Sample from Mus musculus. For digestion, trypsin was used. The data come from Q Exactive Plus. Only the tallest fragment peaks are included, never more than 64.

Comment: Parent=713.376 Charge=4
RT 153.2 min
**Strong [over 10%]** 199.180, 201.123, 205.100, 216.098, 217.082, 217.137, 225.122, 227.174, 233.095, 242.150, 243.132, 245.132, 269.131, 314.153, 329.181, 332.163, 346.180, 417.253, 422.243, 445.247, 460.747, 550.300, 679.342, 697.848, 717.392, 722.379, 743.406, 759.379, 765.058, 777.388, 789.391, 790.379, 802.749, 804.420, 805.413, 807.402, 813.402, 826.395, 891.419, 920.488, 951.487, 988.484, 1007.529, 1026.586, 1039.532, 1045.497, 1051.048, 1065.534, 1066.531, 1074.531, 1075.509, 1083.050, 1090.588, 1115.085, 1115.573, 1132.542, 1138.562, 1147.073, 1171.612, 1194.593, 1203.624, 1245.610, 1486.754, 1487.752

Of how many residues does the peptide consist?
Its length is 24 residues.

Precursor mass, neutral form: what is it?
Result 2849.475 Da; calc: (m/z − 1.00728) × 4.

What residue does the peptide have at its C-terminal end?
Lysine, i.e. K.

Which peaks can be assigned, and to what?
y(3) +M[Oxidation]KK at 422.243, y(4) +Q at 550.300, y(5) +E at 679.342, y(6) +Q at 807.402, y(7) +I at 920.488, y(7)²⁺ at 460.747, y(9) +GL at 1090.588, y(17)²⁺ at 1039.532, y(18)²⁺ +S at 1083.050, y(19)²⁺ +Q at 1147.073, y(19)³⁺ at 765.058, y(20)²⁺ +L at 1203.624, y(20)³⁺ at 802.749, b(2) +VT at 201.123, b(3) +M at 332.163, b(4) +I at 445.247, y(6)-CH4SO at 743.406, y(6)-H2O at 789.391, y(6)-NH3 at 790.379, y(9)-CH4SO at 1026.586, y(17)-CH4SO²⁺ at 1007.529, y(18)-CH4SO²⁺ at 1051.048, y(18)-NH3²⁺ at 1074.531, y(19)-CH4SO²⁺ at 1115.085, y(19)-NH3²⁺ at 1138.562, b(3)-H2O at 314.153, a(4) at 417.253, internal-IL-CO at 199.180, internal-TM-CO at 205.100, internal-QS at 216.098, internal-MI-CO at 217.137, internal-EL-H2O at 225.122, internal-IL at 227.174, internal-TM at 233.095, internal-LQ at 242.150, internal-EL at 243.132, internal-MI at 245.132, internal-LQS at 329.181, internal-TMI at 346.180

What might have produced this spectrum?
VTMILQSPSFREELEGLIQEQM[Oxidation]KK, probability 99%

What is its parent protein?
Beta-adducin (Add2, Q9QYB8), residues 54 to 77.

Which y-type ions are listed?
y3, y4, y5, y6, y7, y9, y17, y18, y19 and y20.

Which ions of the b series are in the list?
b2, b3 and b4.

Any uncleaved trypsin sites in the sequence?
2: after R11 and K23.